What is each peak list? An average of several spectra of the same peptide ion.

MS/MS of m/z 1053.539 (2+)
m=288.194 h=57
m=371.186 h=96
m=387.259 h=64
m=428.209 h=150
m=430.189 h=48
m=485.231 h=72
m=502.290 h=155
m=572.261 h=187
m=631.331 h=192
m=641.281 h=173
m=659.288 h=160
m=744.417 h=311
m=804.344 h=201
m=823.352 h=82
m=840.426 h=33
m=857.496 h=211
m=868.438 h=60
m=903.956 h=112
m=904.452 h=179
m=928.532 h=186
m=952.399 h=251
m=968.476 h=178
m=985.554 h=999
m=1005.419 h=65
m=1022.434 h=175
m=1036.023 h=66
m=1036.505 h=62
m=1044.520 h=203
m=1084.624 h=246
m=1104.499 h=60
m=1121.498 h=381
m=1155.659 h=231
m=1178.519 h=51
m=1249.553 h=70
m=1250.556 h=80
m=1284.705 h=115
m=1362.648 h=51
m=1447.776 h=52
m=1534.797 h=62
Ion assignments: y2+ (288.194); y4+ (502.290); y5+ (631.331); y6+ (744.417); y7+ (857.496); y8+ (928.532); y9+ (985.554); y10+ (1084.624); y11+ (1155.659); y12+ (1284.705); y13+ (1447.776); y14+ (1534.797); y17++ (868.438); y18++ (903.956); y19++ (968.476); b4+ (371.186); b5+ (428.209); b6+ (485.231); b7+ (572.261); b8+ (659.288); b11+ (1022.434); b12+ (1121.498); b13+ (1178.519); b14+ (1249.553); b15+ (1362.648); b8-H2O+ (641.281); b9-H2O+ (804.344); precursor-H2O++ (1044.520); y18++ isotope (904.452); b14+ isotope (1250.556)
Best candidate: AVEAGGSSYEAVGALLEDVLR
Reliability: confident
Modifications: none | Molecular formula: C91H148N24O33 | Explained intensity: 88% | Bonds covered: 17 of 20

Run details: In terms of species, the sample is from Zea mays. Which fragmentation method? CID.